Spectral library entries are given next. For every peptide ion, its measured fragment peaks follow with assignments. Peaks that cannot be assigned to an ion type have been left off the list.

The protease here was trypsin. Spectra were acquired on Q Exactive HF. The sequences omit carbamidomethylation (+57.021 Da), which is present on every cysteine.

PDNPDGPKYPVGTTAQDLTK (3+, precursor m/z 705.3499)
129.102 [43.7] "y1-H2O"
136.075 [19.2] "immonium Y"
169.133 [18.0] "internal-PV-CO"
185.091 [20.3] "a2"
197.129 [11.3] "internal-PV"
213.087 [45.2] "b2"
248.160 [14.3] "y2"
327.129 [59.8] "b3"
446.240 [15.3] "internal-GPKY"
492.722 [21.4] "b9++"
539.208 [19.8] "b5"
541.248 [14.8] "b10++"
565.805 [25.8] "y11++"
566.306 [27.3] "y11++ isotope"
596.232 [10.6] "b6"
647.335 [10.7] "y12++"
647.838 [12.8] "y12++ isotope"
675.364 [25.8] "y6"
699.680 [27.3] "precursor-NH3+++"
776.411 [27.1] "y7"
788.419 [15.0] "y15++"
788.920 [24.4] "y15++ isotope"
821.374 [15.9] "b8"
877.462 [12.8] "y8"
894.459 [56.5] "y17++"
894.960 [71.0] "y17++ isotope"
934.482 [100.0] "y9"
951.487 [11.5] "y18++"
966.426 [15.1] "b9-H2O"
984.434 [22.2] "b9"
1008.995 [20.7] "y19++"
1033.548 [16.0] "y10"
1130.602 [61.6] "y11"
Certainty: confident